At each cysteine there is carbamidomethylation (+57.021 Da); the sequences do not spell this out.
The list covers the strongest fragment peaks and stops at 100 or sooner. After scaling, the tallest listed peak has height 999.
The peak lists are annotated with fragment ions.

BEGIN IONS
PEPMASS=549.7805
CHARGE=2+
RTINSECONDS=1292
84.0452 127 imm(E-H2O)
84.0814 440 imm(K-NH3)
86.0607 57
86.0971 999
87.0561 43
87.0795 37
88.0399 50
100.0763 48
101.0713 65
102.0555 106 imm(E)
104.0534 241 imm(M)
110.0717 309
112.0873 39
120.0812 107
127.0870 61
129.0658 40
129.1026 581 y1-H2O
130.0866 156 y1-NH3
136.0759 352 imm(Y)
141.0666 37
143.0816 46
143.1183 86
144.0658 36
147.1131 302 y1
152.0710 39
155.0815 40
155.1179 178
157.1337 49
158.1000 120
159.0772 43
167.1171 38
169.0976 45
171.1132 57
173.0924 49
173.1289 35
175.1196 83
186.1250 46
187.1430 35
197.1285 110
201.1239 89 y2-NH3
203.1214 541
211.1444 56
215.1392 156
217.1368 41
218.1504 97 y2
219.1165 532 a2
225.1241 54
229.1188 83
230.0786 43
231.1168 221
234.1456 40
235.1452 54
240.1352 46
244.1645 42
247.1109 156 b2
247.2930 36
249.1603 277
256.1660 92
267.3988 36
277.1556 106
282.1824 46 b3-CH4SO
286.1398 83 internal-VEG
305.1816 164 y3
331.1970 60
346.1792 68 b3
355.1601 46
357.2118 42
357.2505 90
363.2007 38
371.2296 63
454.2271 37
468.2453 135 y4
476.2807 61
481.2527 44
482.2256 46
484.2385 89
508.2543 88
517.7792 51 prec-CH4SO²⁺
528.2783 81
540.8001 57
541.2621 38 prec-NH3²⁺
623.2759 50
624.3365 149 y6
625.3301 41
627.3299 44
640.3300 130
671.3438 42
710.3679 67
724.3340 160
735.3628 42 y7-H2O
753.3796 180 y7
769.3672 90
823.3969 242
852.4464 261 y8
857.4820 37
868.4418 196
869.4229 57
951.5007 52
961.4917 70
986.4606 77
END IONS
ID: M[+15.9949]VVEGVYSAK
Estimated confidence: near certain
Molecular formula: C48H79N11O16S
Mass error: +3.4 ppm
Explained intensity: 38%
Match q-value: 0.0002
Measured neutral mass: 1097.546 Da

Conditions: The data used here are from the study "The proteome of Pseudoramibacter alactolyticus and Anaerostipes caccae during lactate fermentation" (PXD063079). Species listed for the study: Anaerostipes caccae and Pseudoramibacter alactolyticus. Recorded for this sample: material: cells; time: mid-exponential phase. Proteolysis was carried out with trypsin. Run on Q Exactive, fragmented with HCD.